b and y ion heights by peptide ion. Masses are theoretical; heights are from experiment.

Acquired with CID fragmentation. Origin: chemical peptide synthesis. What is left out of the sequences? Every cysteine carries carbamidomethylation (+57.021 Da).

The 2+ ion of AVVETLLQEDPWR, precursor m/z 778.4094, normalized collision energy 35
270.181(0.02) "b3"
361.198(0.04) "y2"
399.224(0.06) "b4"
458.251(1.00) "y3"
472.235(0.01) "y7(2+)"
500.271(0.08) "b5"
528.777(0.01) "y8(2+)"
573.278(0.95) "y4"
579.301(0.02) "y9(2+)"
613.356(0.38) "b6"
643.822(0.05) "y10(2+)"
693.357(0.22) "y11(2+)"
702.321(0.76) "y5"
726.440(0.64) "b7"
830.379(0.90) "y6"
854.498(0.35) "b8"
943.463(0.72) "y7"
983.541(0.69) "b9"
1056.547(0.16) "y8"
1098.568(0.69) "b10"
1157.595(0.17) "y9"
1195.620(0.03) "b11"
1286.638(0.09) "y10"
1381.700(0.08) "b12"
1385.706(0.02) "y11"

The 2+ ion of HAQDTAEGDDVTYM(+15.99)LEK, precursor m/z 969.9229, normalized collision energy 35
276.155(0.01) "y2"
337.162(0.05) "b3"
389.239(0.11) "y3"
452.189(0.39) "b4"
463.186(0.01) "b9(2+)"
507.744(0.04) "y8(2+)"
536.275(0.22) "y4"
553.237(0.21) "b5"
565.258(0.01) "y9(2+)"
570.234(0.05) "b11(2+)"
593.768(0.05) "y10(2+)"
620.757(0.02) "b12(2+)"
624.274(0.28) "b6"
658.290(0.01) "y11(2+)"
699.338(0.36) "y5"
702.289(0.03) "b13(2+)"
744.332(0.04) "y13(2+)"
753.316(0.77) "b7"
775.807(0.07) "b14(2+)"
800.386(0.52) "y6"
810.338(0.12) "b8"
832.349(0.04) "b15(2+)"
865.875(0.04) "y15(2+)"
899.454(0.61) "y7"
901.393(0.18) "y16(2+)"
925.365(0.72) "b9"
1014.481(0.60) "y8"
1040.392(0.70) "b10"
1129.508(0.15) "y9"
1139.460(0.57) "b11"
1186.530(1.00) "y10"
1240.508(0.31) "b12"
1315.572(0.53) "y11"
1386.609(0.43) "y12"
1403.571(0.39) "b13"
1487.657(0.62) "y13"
1550.606(0.16) "b14"
1602.684(0.32) "y14"
1663.690(0.09) "b15"
1730.743(0.40) "y15"
1792.733(0.16) "b16"
1801.780(0.07) "y16"

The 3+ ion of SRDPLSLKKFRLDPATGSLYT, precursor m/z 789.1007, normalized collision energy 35
244.140(0.01) "b2"
283.129(0.05) "y2"
285.156(0.01) "b5(2+)"
359.167(0.11) "b3"
385.214(0.01) "b7(2+)"
396.213(0.01) "y3"
449.261(0.01) "b8(2+)"
456.220(0.01) "b4"
483.245(0.01) "y4"
513.309(0.02) "b9(2+)"
540.266(0.01) "y5"
569.304(0.01) "b5"
586.843(0.02) "b10(2+)"
597.312(0.01) "y11(2+)"
641.314(0.04) "y6"
656.336(0.03) "b6"
664.893(0.06) "b11(2+)"
712.351(0.02) "y7"
721.436(0.08) "b12(2+)"
734.893(0.10) "y13(2+)"
769.420(0.11) "b7"
778.949(1.00) "b13(2+)"
798.941(0.01) "y14(2+)"
809.404(0.34) "y8"
827.475(0.02) "b14(2+)"
855.483(0.02) "y15(2+)"
862.994(0.25) "b15(2+)"
897.515(0.07) "b8"
913.518(0.04) "b16(2+)"
924.431(0.02) "y9"
942.029(0.08) "b17(2+)"
955.541(0.01) "y17(2+)"
985.545(0.14) "b18(2+)"
1004.067(0.12) "y18(2+)"
1025.610(0.01) "b9"
1037.515(0.01) "y10"
1042.087(0.90) "b19(2+)"
1061.581(0.02) "y19(2+)"
1123.618(0.15) "b20(2+)"
1139.631(0.01) "y20(2+)"
1172.679(0.01) "b10"
1193.616(0.01) "y11"
1328.780(0.01) "b11"
1340.684(0.01) "y12"
1441.864(0.01) "b12"
1468.779(0.01) "y13"
1556.891(0.01) "b13"
1596.874(0.01) "y14"
1709.958(0.01) "y15"
1724.981(0.01) "b15"

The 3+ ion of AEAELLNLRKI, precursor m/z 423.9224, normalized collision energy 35
132.102(0.01) "y1"
201.087(0.10) "b2"
208.653(0.01) "y3(2+)"
260.197(0.01) "y2"
265.195(0.01) "y4(2+)"
272.124(0.01) "b3"
322.216(0.01) "y5(2+)"
378.758(0.01) "y6(2+)"
401.167(0.01) "b4"
416.298(0.01) "y3"
435.300(0.04) "y7(2+)"
499.821(0.05) "y8(2+)"
505.785(0.01) "b9(2+)"
514.251(0.01) "b5"
529.382(0.01) "y4"
535.340(1.00) "y9(2+)"
569.833(0.01) "b10(2+)"
599.861(0.07) "y10(2+)"
627.335(0.01) "b6"
643.425(0.01) "y5"
756.509(0.01) "y6"
869.593(0.01) "y7"
998.636(0.01) "y8"
1010.563(0.01) "b9"
1069.673(0.01) "y9"

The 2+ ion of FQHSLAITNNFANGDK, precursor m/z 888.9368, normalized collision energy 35
276.134(0.02) "b2"
319.161(0.03) "y3"
413.193(0.10) "b3"
433.204(0.06) "y4"
440.201(0.01) "y8(2+)"
500.225(0.08) "b4"
504.241(0.09) "y5"
547.267(0.02) "y10(2+)"
613.309(0.22) "b5"
637.320(0.03) "b11(2+)"
639.328(0.02) "y12(2+)"
651.310(0.08) "y6"
672.838(0.01) "b12(2+)"
682.844(0.03) "y13(2+)"
684.346(0.40) "b6"
751.373(1.00) "y14(2+)"
758.371(0.03) "b14(2+)"
765.353(0.06) "y7"
797.430(0.64) "b7"
815.403(0.02) "y15(2+)"
898.478(0.05) "b8"
980.443(0.82) "y9"
1012.521(0.04) "b9"
1093.527(0.61) "y10"
1126.564(0.06) "b10"
1164.564(0.77) "y11"
1277.648(0.33) "y12"
1344.670(0.12) "b12"
1364.680(0.34) "y13"
1458.712(0.05) "b13"
1501.739(0.12) "y14"
1515.734(0.01) "b14"
1630.761(0.06) "b15"

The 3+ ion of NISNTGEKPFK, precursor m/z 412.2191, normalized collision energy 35
147.113(0.01) "y1"
228.134(0.07) "b2"
260.168(0.01) "y4(2+)"
294.181(0.01) "y2"
315.166(0.01) "b3"
324.689(0.01) "y5(2+)"
353.200(0.01) "y6(2+)"
391.234(0.01) "y3"
403.724(0.01) "y7(2+)"
429.209(0.01) "b4"
460.745(0.02) "y8(2+)"
471.238(0.01) "b9(2+)"
504.261(1.00) "y9(2+)"
519.329(0.01) "y4"
530.257(0.01) "b5"
544.772(0.01) "b10(2+)"
560.803(0.04) "y10(2+)"
648.372(0.01) "y5"
705.393(0.01) "y6"
716.321(0.01) "b7"
806.441(0.01) "y7"
844.416(0.01) "b8"
920.484(0.01) "y8"

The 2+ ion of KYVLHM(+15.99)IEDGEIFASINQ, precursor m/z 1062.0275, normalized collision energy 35
374.203(0.06) "y3"
391.234(0.04) "b3"
461.235(0.10) "y4"
504.318(0.07) "b4"
532.273(0.09) "y5"
573.287(0.02) "b9(2+)"
641.377(0.09) "b5"
666.319(0.06) "b11(2+)"
679.341(0.18) "y6"
722.861(0.14) "b12(2+)"
788.412(0.12) "b6"
792.425(0.10) "y7"
796.395(0.14) "b13(2+)"
810.372(0.04) "y14(2+)"
831.913(0.49) "b14(2+)"
866.914(0.50) "y15(2+)"
875.429(0.47) "b15(2+)"
901.496(0.19) "b7"
916.448(0.12) "y16(2+)"
921.468(0.03) "y8"
931.971(0.85) "b16(2+)"
978.489(0.16) "y9"
988.993(1.00) "b17(2+)"
997.980(0.37) "y17(2+)"
1030.539(0.67) "b8"
1093.516(0.05) "y10"
1145.566(0.52) "b9"
1202.587(0.03) "b10"
1222.559(0.06) "y11"
1331.630(0.26) "b11"
1335.643(0.05) "y12"
1444.714(0.57) "b12"
1482.678(0.04) "y13"
1591.782(0.35) "b13"
1619.737(0.07) "y14"
1662.820(0.37) "b14"
1732.821(0.05) "y15"
1749.852(0.09) "b15"
1831.890(0.01) "y16"
1862.936(0.14) "b16"
1976.979(0.01) "b17"

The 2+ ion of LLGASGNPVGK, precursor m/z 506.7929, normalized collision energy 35
147.113(0.01) "y1"
204.134(0.02) "y2"
227.175(0.20) "b2"
257.653(0.01) "y5(2+)"
284.197(0.05) "b3"
286.164(0.01) "y6(2+)"
303.203(0.01) "y3"
355.234(0.08) "b4"
365.198(0.01) "y8(2+)"
393.709(0.02) "y9(2+)"
400.255(0.05) "y4"
442.266(0.06) "b5"
450.251(0.08) "y10(2+)"
499.287(0.02) "b6"
514.298(0.01) "y5"
571.320(0.13) "y6"
613.330(0.02) "b7"
658.352(0.26) "y7"
710.383(0.01) "b8"
729.389(0.05) "y8"
786.410(1.00) "y9"
809.452(0.04) "b9"
866.473(0.02) "b10"
899.495(0.01) "y10"

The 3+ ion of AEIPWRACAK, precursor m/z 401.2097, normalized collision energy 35
147.113(0.01) "y1"
189.594(0.01) "y3(2+)"
201.087(0.23) "b2"
218.150(0.01) "y2"
225.112(0.01) "y4(2+)"
303.163(0.01) "y5(2+)"
314.171(0.07) "b3"
377.206(0.01) "b6(2+)"
378.181(0.01) "y3"
396.203(0.04) "y6(2+)"
411.224(0.01) "b4"
412.724(0.01) "b7(2+)"
444.729(0.76) "y7(2+)"
449.218(0.01) "y4"
492.740(0.01) "b8(2+)"
501.271(1.00) "y8(2+)"
528.258(0.02) "b9(2+)"
565.792(0.09) "y9(2+)"
597.303(0.01) "b5"
605.319(0.01) "y5"

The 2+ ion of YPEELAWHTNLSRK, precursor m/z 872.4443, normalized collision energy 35
261.123(0.02) "b2"
303.214(0.02) "y2"
390.166(0.08) "b3"
390.246(0.08) "y3"
428.243(0.01) "y7(2+)"
503.330(0.05) "y4"
519.209(0.10) "b4"
521.283(0.02) "y8(2+)"
556.802(0.02) "y9(2+)"
564.261(0.01) "b9(2+)"
613.344(0.10) "y10(2+)"
617.373(0.13) "y5"
621.283(0.01) "b10(2+)"
632.293(0.08) "b5"
677.825(0.23) "b11(2+)"
677.865(0.23) "y11(2+)"
703.330(0.15) "b6"
718.421(0.34) "y6"
721.341(0.01) "b12(2+)"
742.386(0.30) "y12(2+)"
790.913(0.35) "y13(2+)"
799.392(0.61) "b13(2+)"
855.480(1.00) "y7"
889.409(0.09) "b7"
1026.468(0.19) "b8"
1041.559(0.47) "y8"
1112.596(0.38) "y9"
1127.516(0.08) "b9"
1225.680(0.17) "y10"
1241.559(0.04) "b10"
1354.643(0.14) "b11"
1354.723(0.14) "y11"
1441.675(0.04) "b12"
1483.765(0.04) "y12"
1580.818(0.01) "y13"
1597.776(0.01) "b13"

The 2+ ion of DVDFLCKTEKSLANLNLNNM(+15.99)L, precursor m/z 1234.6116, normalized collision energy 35
393.180(0.13) "y3"
477.198(0.16) "b4"
507.223(0.31) "y4"
590.282(0.34) "b5"
620.307(0.34) "y5"
662.316(0.03) "b11(2+)"
734.350(0.50) "y6"
745.388(0.03) "y13(2+)"
750.313(0.53) "b6"
754.377(0.08) "b13(2+)"
811.398(0.02) "b14(2+)"
847.434(0.31) "y7"
859.959(0.12) "y15(2+)"
878.408(0.18) "b7"
924.962(0.07) "b16(2+)"
939.974(0.13) "y16(2+)"
961.477(0.46) "y8"
979.455(0.51) "b8"
981.504(0.46) "b17(2+)"
1032.514(0.50) "y9"
1038.525(1.00) "b18(2+)"
1070.050(0.19) "y18(2+)"
1108.498(0.82) "b9"
1145.598(0.61) "y10"
1169.064(0.46) "b20(2+)"
1177.098(0.13) "y20(2+)"
1236.593(0.12) "b10"

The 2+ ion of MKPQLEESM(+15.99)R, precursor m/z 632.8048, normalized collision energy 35
260.143(0.11) "b2"
322.154(0.01) "y2"
334.139(0.01) "y5(2+)"
357.195(0.01) "b3"
364.194(0.01) "b6(2+)"
409.186(0.04) "y3"
454.711(0.01) "y7(2+)"
472.231(0.01) "b8(2+)"
485.254(0.02) "b4"
503.237(0.81) "y8(2+)"
538.229(0.06) "y4"
545.749(0.01) "b9(2+)"
567.285(0.06) "y9(2+)"
598.338(0.05) "b5"
667.272(0.08) "y5"
727.381(0.02) "b6"
780.356(0.11) "y6"
856.423(0.03) "b7"
908.414(0.05) "y7"
943.455(0.01) "b8"
1005.467(1.00) "y8"
1090.491(0.01) "b9"
1133.562(0.01) "y9"

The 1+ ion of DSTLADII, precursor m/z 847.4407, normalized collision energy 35
304.114(0.01) "b3"
360.213(0.01) "y3"
417.198(0.02) "b4"
431.250(0.02) "y4"
488.235(0.05) "b5"
544.334(0.01) "y5"
603.262(0.17) "b6"
645.382(0.05) "y6"
716.346(1.00) "b7"
732.414(0.01) "y7"